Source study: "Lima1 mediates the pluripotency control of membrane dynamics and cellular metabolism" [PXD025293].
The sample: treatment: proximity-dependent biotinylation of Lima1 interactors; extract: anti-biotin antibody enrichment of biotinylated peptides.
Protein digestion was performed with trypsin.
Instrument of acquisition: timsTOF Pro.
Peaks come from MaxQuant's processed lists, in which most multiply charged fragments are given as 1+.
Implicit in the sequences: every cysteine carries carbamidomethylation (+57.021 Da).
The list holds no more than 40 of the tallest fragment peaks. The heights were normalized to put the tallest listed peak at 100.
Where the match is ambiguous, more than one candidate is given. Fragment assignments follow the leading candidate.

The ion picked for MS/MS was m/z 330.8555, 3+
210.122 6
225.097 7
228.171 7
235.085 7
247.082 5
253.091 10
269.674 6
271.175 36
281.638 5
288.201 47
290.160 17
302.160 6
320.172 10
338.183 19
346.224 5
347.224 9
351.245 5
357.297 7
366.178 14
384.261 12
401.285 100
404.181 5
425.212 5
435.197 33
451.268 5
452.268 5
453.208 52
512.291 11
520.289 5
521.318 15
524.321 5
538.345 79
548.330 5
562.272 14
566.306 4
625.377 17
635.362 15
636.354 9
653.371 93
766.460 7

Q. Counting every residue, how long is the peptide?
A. A total of 8 residues.

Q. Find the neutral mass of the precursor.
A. Computed: 989.545 Da. Method: (m/z − 1.00728) × 3.

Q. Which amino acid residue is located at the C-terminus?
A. It is arginine (R).

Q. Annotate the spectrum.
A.
mz,ion
288.201,y2
401.285,y3
538.345,y4
269.674,y4++
653.371,y5
766.460,y6
225.097,b2
338.183,b3
453.208,b4
271.175,y2-NH3
384.261,y3-NH3
521.318,y4-NH3
635.362,y5-H2O
636.354,y5-NH3
320.172,b3-H2O
435.197,b4-H2O
425.212,a4
253.091,internal-DH
366.178,internal-LDH

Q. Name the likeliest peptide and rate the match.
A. HSLDHLLR (prob. 0.99)

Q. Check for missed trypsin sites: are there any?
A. None were missed.

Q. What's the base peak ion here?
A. That's y3 at m/z 401.285, in other words the last 3 residues (LLR), charge 1+.

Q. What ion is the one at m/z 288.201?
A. m/z 288.201 is labelled y2, which refers to the last 2 residues (LR), charge 1+.

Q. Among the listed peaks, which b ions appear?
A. b2, b3 and b4.